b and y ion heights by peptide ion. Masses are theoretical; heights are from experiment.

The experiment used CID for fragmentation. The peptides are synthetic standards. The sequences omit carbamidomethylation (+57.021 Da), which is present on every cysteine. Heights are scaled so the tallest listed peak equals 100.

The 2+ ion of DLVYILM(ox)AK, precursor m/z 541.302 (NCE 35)
218.150	2.2 [y_2]
229.118	32.6 [b_2]
328.187	36.9 [b_3]
365.185	16.9 [y_3]
377.712	0.7 [y_6++]
427.246	14.1 [y_7++]
478.269	20.9 [y_4]
483.788	0.5 [y_8++]
491.250	10.9 [b_4]
591.353	17.6 [y_5]
604.334	15.5 [b_5]
717.418	13.6 [b_6]
754.417	100.0 [y_6]
853.485	34.7 [y_7]
864.454	4.3 [b_7]
935.491	2.5 [b_8]

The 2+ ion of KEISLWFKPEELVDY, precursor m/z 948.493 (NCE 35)
297.108	1.1 [y_2]
371.229	4.9 [b_3]
396.177	1.0 [y_3]
458.261	3.1 [b_4]
509.261	0.8 [y_4]
565.324	0.3 [b_9++]
570.285	0.7 [y_9++]
571.345	17.9 [b_5]
638.303	1.3 [y_5]
663.324	0.5 [y_10++]
694.366	3.1 [b_11++]
719.866	0.7 [y_11++]
750.909	6.0 [b_12++]
757.424	21.8 [b_6]
763.382	0.5 [y_12++]
767.346	2.2 [y_6]
800.443	54.5 [b_13++]
857.956	100.0 [b_14++]
864.399	22.1 [y_7]
884.446	0.7 [y_14++]
904.493	33.8 [b_7]
992.494	16.3 [y_8]
1032.588	27.6 [b_8]
1129.641	1.1 [b_9]
1139.562	16.7 [y_9]
1258.683	5.7 [b_10]
1325.641	16.4 [y_10]
1387.726	5.4 [b_11]
1438.725	2.5 [y_11]
1500.810	4.6 [b_12]
1525.757	3.9 [y_12]
1599.878	1.7 [b_13]
1638.841	2.5 [y_13]
1714.905	0.1 [b_14]
1767.884	1.7 [y_14]

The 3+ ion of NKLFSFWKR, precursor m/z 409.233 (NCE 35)
152.111	0.1 [y_2++]
175.119	3.5 [y_1]
243.145	3.8 [b_2]
245.150	4.0 [y_3++]
252.152	1.4 [b_4++]
295.668	0.7 [b_5++]
303.214	6.1 [y_2]
318.684	5.2 [y_4++]
356.229	3.9 [b_3]
362.200	8.0 [y_5++]
435.735	21.0 [y_6++]
462.242	0.2 [b_7++]
489.293	14.2 [y_3]
492.277	100.0 [y_7++]
503.298	2.3 [b_4]
526.290	0.4 [b_8++]
556.324	7.4 [y_8++]
590.330	3.5 [b_5]
636.362	3.7 [y_4]
723.394	6.5 [y_5]
737.398	1.6 [b_6]
870.462	1.6 [y_6]
923.477	0.4 [b_7]
983.546	0.1 [y_7]